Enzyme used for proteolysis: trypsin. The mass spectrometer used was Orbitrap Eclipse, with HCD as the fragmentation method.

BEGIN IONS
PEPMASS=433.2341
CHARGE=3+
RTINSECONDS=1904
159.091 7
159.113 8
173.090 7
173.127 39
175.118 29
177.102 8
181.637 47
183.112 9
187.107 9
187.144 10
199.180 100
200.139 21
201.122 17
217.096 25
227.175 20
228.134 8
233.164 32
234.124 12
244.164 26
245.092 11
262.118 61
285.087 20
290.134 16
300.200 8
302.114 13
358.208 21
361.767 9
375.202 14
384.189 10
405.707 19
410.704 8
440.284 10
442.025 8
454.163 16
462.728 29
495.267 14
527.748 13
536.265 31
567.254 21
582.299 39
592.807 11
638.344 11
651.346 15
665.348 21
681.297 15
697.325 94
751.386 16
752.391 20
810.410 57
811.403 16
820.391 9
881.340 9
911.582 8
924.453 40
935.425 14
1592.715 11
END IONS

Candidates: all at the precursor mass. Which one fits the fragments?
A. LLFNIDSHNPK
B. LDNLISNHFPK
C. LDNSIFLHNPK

Answer: A
b and y ions that find a matching peak: 12 for A, 2 for B and 4 for C.

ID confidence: very strong
Fragment annotation: {"a2+": 199.18, "int NI-CO": 200.14, "b2+": 227.18, "int NI": 228.13, "int FN-CO": 234.12, "y2+": 244.16, "int FN": 262.12, "y3+": 358.21, "int LFN": 375.20, "y7++": 405.71, "y8++": 462.73, "y4+": 495.27, "y9-NH3++": 527.75, "y9++": 536.27, "y5+": 582.30, "y10++": 592.81, "y6+": 697.33, "y7+": 810.41, "y8+": 924.45}